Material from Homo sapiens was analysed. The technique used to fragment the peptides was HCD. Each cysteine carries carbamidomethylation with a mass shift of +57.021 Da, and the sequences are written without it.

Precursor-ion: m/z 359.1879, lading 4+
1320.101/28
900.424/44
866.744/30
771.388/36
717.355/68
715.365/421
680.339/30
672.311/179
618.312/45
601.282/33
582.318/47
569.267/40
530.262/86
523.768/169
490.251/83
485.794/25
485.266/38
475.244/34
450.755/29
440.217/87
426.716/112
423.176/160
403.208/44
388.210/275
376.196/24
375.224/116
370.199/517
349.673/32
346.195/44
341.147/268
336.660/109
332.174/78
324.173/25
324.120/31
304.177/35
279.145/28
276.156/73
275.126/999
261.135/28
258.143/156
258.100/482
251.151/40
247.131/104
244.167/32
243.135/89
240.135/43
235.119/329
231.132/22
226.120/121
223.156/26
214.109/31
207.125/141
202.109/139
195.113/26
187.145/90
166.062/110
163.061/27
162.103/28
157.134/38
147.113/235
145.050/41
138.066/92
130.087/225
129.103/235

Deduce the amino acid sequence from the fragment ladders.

A precursor at m/z 359.1879 with charge 4+ means a neutral mass of 1432.722 Da.

The y-ion series, read from the C-terminus, with a start of 19.018 (water plus a proton):
y1 147.113: +128.095 = K
y2 276.156: +129.043 = E
y3 375.224: +99.068 = V
y4 490.251: +115.027 = D
y5 618.312: +128.061 = Q
y6 715.365: +97.053 = P
Last y -> MH+ (whole peptide): 718.36 = a gap, left open

b ladder from the N-terminus, baseline proton = 1.007:
b2 275.126: +274.119 = a gap consistent with H + H
b3 388.210: +113.084 = L/I
b4 485.266: +97.056 = P
b5 582.318: +97.052 = P

From b 582.318, y 715.365 and the neutral mass: 137.05 = H

Result: (274.119 Da)LPPHPQDVEK, incomplete where a mass is shown. L is written for L/I.

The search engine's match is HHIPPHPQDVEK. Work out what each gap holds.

HH weighs 274.118, for the gap of 274.119.
Whole peptide: calculated 1432.721 Da, measured 1432.722.

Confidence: near certain
Fragment ions: 275.126 -> b2; 370.199 -> b3-18; 715.365 -> y6; 235.119 -> internal-PH; 388.210 -> b3; 341.147 -> internal-PQD; 129.103 -> y1-18; 147.113 -> y1; 130.087 -> y1-17; 672.311 -> internal-PPHPQD; 523.768 -> y9^2; 258.143 -> y2-18; 207.125 -> internal-PH-28; 226.120 -> internal-PQ; 375.224 -> y3; 426.716 -> y7^2; 247.131 -> a2; 138.066 -> b2^2; 243.135 -> b4^2; 440.217 -> internal-PQDV; 530.262 -> b9^2; 490.251 -> y4; 332.174 -> internal-PPH; 276.156 -> y2; 582.318 -> b5; 618.312 -> y5; 251.151 -> internal-HI; 485.266 -> b4; 475.244 -> y8^2; 601.282 -> y5-17; 349.673 -> y6-17^2; 223.156 -> internal-HI-28; 195.113 -> internal-PP